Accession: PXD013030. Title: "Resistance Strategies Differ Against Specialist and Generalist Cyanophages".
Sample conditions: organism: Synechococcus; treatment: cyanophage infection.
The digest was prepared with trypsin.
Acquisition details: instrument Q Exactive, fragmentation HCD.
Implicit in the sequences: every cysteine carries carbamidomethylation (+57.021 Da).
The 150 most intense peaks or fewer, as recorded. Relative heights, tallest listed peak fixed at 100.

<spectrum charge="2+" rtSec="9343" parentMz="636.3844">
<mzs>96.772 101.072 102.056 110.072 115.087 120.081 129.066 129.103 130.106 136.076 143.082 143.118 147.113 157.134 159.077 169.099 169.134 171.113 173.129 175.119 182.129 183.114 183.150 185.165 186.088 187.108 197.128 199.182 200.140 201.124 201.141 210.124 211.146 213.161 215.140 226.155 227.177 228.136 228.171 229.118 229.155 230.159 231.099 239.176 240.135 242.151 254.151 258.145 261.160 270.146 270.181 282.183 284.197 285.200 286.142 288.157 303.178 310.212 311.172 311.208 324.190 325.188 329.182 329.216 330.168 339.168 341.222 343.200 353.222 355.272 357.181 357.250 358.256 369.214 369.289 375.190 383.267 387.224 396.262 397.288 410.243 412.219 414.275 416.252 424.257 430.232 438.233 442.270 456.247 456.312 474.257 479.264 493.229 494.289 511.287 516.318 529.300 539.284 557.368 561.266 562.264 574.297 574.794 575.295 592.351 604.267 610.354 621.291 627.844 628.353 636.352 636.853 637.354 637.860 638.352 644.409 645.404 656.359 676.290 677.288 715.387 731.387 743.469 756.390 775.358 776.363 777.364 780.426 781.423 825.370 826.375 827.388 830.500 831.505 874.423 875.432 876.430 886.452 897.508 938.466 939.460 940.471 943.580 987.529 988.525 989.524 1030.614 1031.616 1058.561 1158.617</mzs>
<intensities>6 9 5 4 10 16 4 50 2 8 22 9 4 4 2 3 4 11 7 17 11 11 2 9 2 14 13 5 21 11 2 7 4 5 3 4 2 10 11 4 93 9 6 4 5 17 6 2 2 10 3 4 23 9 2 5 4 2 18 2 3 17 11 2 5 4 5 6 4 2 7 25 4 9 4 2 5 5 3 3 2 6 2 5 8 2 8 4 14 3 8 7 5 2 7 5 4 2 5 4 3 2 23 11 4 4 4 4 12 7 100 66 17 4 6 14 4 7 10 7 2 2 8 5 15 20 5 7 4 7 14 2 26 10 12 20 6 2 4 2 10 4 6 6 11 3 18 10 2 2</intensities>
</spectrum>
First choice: AAVSLSVSTVKPL (99%)
PTMs: none | Formula: C57H102N14O18 | Monoisotopic mass: 1270.7497 Da | Explained intensity: 27% | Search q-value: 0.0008 | Neutral mass: 1270.754 Da | Cleavage: one end was not made by the enzyme
Peak assignments:
- y(2)+, 229.155
- y(8)+, 830.500
- y(3)+, 357.250
- b(2)+, 143.082
- b(4)-H2O+, 311.172
- y(10)+, 1030.614
- b(3)+, 242.151
- b(4)+, 329.182
- y(8)+ isotope, 831.505
- a(2)+, 115.087
- y(10)+ isotope, 1031.616
- internal SLS-H2O, 270.146
- y(2)+ isotope, 230.159
- b(5)-H2O+, 424.257
- y(7)+, 743.469
- b(6)-H2O+, 511.287
- y(9)+, 943.580
- internal AVS-H2O, 240.135
- internal VSLS, 387.224
- internal SLS, 288.157
- internal STVK, 416.252
- y(5)+, 557.368
- b(7)-H2O+, 610.354
- y(3)+ isotope, 358.256
- b(6)+, 529.300
- b(10)-H2O+, 897.508
- b(5)+, 442.270
- y(12)-NH3++, 592.351
- y(2)-H2O+, 211.146
- internal TVK-H2O, 311.208
- internal SVST, 375.190
- a(5)+, 414.275
- internal TVK, 329.216
- internal AVS, 258.145